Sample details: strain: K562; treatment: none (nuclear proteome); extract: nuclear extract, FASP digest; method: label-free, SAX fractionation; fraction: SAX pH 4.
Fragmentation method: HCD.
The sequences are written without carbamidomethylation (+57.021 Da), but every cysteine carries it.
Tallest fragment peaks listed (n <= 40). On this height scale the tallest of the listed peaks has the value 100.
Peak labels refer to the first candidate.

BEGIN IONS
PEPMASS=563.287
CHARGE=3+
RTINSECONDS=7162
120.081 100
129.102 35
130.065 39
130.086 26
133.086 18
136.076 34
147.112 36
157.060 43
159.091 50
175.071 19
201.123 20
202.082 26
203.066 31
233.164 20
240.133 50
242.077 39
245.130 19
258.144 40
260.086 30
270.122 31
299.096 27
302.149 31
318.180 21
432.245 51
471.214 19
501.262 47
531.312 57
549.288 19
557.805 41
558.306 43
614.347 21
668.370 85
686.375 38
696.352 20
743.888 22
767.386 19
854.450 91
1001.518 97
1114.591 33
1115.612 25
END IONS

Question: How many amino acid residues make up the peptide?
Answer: Length: 16 residues.

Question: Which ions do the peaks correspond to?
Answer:
y1 +K: 147.112
y4 +GVE: 432.245
y5 +V: 531.312
y6 +H: 668.370
y7 +W: 854.450
y8 +F: 1001.518
y8^2+: 501.262
y9 +L: 1114.591
y9^2+: 557.805
y10^2+ +L: 614.347
y12^2+ +GS: 686.375
y13^2+ +D: 743.888
b3 +GGS: 202.082
y1-H2O: 129.102
y1-NH3: 130.086
y2-H2O: 258.144
y9-NH3^2+: 549.288
b4-H2O: 299.096
int(SD-CO): 175.071
int(SL): 201.123
int(SD): 203.066
int(GSD-H2O): 242.077
int(GSD): 260.086
int(FWH): 471.214
immonium F: 120.081
immonium W: 159.091
y9^2+ iso1: 558.306

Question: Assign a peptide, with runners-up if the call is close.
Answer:
* GGSDGSLLFWHVGVEK (confidence 99%)